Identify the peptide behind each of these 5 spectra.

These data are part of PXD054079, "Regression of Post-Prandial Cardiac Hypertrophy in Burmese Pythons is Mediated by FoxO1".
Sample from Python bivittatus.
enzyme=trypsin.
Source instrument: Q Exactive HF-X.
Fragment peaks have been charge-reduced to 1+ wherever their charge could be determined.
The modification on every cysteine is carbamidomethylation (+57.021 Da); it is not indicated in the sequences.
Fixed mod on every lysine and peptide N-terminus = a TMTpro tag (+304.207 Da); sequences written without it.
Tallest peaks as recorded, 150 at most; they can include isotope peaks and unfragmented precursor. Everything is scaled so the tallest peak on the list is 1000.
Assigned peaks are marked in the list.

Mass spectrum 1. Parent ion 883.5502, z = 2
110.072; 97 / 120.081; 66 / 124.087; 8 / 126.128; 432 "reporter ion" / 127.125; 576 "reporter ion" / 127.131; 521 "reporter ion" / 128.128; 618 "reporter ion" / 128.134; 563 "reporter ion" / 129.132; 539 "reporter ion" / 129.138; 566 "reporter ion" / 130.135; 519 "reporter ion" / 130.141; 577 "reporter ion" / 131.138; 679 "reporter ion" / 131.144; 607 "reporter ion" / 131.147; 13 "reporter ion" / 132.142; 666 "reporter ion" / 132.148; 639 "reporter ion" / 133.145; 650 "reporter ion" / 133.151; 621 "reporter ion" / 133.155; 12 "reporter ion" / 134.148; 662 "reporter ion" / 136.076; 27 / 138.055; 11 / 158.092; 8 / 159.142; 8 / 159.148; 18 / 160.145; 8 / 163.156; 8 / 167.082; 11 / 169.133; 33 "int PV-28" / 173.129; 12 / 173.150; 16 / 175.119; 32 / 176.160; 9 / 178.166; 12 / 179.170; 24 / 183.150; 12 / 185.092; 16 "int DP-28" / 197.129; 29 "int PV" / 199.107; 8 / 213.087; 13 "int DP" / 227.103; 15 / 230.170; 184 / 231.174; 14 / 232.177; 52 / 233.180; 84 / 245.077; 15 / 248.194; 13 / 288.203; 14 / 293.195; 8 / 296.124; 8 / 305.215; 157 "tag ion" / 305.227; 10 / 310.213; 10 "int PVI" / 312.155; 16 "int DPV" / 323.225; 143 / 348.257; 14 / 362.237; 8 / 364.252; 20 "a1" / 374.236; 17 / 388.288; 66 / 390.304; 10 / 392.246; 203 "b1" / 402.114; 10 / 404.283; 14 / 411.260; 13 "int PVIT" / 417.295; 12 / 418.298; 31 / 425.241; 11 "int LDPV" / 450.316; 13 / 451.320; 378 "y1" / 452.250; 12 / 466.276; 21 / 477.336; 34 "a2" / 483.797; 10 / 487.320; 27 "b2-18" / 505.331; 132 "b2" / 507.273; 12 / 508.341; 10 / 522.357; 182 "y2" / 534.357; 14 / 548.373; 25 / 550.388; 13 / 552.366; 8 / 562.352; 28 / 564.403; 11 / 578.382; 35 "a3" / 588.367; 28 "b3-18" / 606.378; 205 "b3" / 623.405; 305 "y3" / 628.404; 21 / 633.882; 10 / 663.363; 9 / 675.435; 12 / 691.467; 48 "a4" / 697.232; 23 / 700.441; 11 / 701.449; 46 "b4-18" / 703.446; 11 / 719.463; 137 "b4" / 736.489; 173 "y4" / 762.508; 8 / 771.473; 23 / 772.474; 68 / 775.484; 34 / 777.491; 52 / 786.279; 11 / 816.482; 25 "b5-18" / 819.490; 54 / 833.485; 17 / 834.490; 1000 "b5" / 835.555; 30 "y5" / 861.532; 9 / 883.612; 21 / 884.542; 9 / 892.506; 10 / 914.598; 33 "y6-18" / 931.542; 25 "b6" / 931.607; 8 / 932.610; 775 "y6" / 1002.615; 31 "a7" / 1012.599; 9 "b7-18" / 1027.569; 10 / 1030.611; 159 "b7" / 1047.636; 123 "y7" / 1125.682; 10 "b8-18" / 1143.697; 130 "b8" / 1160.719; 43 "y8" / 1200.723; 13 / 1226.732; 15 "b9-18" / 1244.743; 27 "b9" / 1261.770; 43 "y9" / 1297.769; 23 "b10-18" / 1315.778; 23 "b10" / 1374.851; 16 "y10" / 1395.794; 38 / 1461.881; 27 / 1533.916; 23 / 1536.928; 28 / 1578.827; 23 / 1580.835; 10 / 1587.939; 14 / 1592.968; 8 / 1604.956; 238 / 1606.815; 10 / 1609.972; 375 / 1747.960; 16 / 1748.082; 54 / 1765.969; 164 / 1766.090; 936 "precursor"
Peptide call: SLTLDPVITAK
Estimated confidence: very high
Chemical formula: C68[13C]14H142N14[15N]4O23
Error: +0.7 ppm
Explained intensity: 84%
Cleavages seen: 10 of 10
From protein: Heat shock 70 kDa protein 4 (HSPA4, A0A9F2KW62)
Precursor neutral mass: 1765.086 Da

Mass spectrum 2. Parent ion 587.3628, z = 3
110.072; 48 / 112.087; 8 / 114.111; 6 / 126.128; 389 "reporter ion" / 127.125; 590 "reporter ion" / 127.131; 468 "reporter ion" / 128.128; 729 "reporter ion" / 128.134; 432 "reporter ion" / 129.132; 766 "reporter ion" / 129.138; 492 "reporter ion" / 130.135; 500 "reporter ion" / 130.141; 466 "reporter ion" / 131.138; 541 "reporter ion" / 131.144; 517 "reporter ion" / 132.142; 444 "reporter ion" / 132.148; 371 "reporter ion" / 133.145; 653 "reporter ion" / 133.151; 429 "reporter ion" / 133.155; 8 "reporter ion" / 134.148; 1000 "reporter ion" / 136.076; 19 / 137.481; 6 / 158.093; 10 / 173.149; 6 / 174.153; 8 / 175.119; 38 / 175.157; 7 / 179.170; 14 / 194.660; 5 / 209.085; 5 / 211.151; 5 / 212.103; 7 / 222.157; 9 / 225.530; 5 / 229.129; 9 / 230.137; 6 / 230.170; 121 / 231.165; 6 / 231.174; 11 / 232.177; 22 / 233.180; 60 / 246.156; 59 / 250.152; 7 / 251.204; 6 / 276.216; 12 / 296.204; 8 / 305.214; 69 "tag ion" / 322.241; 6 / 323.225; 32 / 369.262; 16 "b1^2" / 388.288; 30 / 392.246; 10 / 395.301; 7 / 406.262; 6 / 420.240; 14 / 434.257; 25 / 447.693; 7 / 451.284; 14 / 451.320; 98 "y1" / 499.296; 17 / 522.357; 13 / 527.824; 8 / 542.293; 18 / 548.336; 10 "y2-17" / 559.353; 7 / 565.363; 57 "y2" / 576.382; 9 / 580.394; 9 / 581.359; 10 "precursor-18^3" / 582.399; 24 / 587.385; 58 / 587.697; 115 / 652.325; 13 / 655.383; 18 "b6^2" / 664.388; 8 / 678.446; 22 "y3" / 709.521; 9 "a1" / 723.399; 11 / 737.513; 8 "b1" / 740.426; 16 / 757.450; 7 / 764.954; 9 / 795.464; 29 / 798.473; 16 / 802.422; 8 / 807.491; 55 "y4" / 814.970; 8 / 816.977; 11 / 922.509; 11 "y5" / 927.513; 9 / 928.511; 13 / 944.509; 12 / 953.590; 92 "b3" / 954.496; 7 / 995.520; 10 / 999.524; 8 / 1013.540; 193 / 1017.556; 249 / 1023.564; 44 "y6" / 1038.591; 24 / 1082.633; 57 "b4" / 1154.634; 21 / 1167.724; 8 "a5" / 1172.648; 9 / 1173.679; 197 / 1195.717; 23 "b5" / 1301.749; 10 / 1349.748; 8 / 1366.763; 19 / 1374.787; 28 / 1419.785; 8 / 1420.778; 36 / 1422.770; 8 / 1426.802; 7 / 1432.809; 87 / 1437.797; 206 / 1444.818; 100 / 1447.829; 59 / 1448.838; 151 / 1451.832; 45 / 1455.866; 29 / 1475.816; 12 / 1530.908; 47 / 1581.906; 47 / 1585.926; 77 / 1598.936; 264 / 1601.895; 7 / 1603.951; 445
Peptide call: KTDEINK
Estimated confidence: high
Chemical formula: C59[13C]21H137N13[15N]6O23
Error: +0.2 ppm
Explained intensity: 73%
Cleavages seen: 6 of 6
From protein: Sodium/potassium-transporting ATPase subunit beta (ATP1B1, A0A9F3W1V6)
Precursor neutral mass: 1759.067 Da

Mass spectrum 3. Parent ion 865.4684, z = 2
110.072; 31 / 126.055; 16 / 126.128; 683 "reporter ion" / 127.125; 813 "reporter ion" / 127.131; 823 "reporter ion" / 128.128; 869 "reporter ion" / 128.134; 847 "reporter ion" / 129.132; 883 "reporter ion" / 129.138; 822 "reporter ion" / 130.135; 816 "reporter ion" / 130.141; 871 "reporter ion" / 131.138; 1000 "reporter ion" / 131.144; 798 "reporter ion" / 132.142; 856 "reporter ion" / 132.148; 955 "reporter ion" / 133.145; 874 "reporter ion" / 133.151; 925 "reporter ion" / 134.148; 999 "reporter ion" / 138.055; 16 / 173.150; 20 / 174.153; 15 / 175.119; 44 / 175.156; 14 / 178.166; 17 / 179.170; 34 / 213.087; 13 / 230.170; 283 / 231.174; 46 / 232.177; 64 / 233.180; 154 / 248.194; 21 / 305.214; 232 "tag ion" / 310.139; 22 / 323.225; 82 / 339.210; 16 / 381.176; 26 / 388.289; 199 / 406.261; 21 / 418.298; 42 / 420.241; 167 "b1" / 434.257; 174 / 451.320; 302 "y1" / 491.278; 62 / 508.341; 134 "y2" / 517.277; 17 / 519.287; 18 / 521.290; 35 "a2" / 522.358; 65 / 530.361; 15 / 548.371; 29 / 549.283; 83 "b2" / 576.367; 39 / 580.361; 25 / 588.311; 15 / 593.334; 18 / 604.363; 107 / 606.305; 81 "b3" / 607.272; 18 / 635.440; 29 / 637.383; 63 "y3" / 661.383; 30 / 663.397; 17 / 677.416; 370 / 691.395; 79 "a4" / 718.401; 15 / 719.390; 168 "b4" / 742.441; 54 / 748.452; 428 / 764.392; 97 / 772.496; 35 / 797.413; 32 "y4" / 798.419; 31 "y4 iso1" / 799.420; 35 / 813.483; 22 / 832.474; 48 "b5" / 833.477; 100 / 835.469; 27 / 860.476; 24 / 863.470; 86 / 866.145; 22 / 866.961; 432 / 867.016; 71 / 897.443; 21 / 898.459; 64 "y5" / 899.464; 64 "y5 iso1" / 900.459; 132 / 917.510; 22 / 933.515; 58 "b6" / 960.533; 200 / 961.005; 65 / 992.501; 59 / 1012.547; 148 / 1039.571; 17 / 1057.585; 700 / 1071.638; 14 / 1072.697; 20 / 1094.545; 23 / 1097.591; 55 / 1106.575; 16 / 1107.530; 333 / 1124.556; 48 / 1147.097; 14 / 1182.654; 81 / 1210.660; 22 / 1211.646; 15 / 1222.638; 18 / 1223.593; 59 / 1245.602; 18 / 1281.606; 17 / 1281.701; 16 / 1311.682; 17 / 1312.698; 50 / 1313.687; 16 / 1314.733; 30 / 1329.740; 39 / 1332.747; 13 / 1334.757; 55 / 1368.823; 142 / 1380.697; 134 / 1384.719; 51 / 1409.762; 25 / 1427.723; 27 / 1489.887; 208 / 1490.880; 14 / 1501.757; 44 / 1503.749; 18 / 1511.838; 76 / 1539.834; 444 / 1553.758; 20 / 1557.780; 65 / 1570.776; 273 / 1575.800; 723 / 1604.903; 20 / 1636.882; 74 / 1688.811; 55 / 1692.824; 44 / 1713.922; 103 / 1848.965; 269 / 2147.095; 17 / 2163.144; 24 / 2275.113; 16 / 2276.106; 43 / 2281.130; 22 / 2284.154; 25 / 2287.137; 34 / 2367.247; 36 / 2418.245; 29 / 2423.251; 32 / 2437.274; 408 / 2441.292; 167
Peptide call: DEGILTCEGK
Estimated confidence: high
Chemical formula: C61[13C]14H126N14[15N]4O25S
Error: +0.5 ppm
Explained intensity: 61%
Cleavages seen: 9 of 9
From protein: Titin (TTN, A0A9F5I8Y1)
Precursor neutral mass: 1728.922 Da

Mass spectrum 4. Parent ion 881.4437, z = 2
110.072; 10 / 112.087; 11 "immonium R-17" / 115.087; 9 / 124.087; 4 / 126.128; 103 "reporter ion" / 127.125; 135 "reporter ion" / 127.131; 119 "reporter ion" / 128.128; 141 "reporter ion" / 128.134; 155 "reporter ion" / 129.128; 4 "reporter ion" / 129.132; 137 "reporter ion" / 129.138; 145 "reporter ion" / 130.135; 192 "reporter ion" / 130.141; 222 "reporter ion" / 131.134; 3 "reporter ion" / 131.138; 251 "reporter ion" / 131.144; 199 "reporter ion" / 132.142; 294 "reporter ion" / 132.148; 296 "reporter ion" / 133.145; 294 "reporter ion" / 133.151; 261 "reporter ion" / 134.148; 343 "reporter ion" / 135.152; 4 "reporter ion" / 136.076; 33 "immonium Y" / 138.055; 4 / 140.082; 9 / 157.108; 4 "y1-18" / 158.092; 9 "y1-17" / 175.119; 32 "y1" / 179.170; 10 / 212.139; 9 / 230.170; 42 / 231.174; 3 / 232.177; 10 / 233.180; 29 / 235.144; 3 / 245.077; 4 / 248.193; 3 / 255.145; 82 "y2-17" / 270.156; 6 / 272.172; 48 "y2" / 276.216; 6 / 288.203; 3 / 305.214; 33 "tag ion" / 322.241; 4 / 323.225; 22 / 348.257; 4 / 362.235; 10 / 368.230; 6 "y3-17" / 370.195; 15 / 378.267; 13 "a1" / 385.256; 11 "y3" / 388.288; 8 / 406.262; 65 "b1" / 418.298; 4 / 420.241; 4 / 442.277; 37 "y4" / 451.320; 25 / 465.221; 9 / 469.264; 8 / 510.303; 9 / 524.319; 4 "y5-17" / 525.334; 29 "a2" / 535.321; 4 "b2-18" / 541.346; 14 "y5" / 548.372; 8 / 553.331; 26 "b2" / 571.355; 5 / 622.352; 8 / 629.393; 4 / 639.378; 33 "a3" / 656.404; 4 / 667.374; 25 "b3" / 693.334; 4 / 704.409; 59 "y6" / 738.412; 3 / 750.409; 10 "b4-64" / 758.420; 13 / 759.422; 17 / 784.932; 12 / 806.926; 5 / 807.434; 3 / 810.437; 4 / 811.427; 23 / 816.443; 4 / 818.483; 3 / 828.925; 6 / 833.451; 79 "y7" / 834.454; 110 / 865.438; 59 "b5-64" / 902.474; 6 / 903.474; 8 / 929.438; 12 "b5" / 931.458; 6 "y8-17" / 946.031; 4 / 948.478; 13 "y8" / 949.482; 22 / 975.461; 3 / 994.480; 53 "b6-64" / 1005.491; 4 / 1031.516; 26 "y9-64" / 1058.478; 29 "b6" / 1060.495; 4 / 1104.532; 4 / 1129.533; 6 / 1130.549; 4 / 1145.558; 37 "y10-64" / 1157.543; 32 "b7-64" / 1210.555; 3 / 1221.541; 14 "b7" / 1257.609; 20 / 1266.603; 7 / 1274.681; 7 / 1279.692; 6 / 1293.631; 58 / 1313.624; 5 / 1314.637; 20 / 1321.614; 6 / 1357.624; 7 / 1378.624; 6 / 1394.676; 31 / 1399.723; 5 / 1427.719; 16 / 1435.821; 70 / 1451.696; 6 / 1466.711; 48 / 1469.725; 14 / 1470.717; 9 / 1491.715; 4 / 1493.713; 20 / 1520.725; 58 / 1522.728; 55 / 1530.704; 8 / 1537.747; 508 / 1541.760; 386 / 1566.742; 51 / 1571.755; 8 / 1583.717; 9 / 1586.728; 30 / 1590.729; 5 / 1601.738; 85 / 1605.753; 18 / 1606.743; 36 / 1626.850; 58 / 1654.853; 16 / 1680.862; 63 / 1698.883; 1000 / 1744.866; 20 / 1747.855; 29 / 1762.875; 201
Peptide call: TFNM[Oxidation]DEYVGLPR
Estimated confidence: very high
Chemical formula: C72[13C]7H121N17[15N]2O24S
Error: +0.0 ppm
Explained intensity: 54%
Cleavages seen: 11 of 11
Precursor neutral mass: 1760.873 Da

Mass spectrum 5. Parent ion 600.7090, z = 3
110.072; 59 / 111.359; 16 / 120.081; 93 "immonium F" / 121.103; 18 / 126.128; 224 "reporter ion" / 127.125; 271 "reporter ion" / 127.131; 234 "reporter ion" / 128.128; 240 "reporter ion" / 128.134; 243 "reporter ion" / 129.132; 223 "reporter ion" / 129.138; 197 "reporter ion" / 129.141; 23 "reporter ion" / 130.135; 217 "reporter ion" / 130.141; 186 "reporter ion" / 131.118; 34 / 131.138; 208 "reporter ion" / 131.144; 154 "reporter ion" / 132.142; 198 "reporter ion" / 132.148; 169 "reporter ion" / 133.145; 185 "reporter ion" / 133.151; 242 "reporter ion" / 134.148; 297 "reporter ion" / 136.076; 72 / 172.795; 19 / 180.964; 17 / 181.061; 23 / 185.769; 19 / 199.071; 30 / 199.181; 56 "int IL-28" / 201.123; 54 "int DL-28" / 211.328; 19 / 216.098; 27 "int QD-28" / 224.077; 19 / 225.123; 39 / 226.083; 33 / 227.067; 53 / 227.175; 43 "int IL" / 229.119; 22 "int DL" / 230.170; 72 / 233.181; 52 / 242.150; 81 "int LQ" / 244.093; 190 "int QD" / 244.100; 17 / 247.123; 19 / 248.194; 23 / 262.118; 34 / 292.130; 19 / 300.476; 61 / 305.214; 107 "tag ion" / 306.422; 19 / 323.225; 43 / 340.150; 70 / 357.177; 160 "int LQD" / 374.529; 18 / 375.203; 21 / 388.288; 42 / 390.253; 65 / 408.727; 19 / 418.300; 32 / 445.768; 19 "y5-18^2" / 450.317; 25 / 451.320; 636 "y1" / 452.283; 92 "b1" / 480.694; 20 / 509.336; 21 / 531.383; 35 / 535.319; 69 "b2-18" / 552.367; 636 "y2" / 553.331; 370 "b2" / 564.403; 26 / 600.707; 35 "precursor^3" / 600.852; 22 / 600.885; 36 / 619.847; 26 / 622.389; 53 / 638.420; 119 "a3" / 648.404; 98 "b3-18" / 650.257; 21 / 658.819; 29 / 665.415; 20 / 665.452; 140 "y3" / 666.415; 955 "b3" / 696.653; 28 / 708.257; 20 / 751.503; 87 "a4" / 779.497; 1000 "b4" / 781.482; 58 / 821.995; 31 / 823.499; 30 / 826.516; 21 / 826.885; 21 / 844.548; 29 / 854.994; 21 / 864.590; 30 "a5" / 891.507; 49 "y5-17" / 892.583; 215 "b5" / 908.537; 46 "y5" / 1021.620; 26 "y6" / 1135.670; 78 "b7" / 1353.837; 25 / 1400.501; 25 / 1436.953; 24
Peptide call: FTILLQDLTK
Estimated confidence: very high
Chemical formula: C72[13C]14H144N14[15N]4O22
Error: -0.1 ppm
Explained intensity: 84%
Cleavages seen: 8 of 9
From protein: Nesprin-2 isoform X1 (LOC103050077, A0A9F5II58)
Precursor neutral mass: 1799.105 Da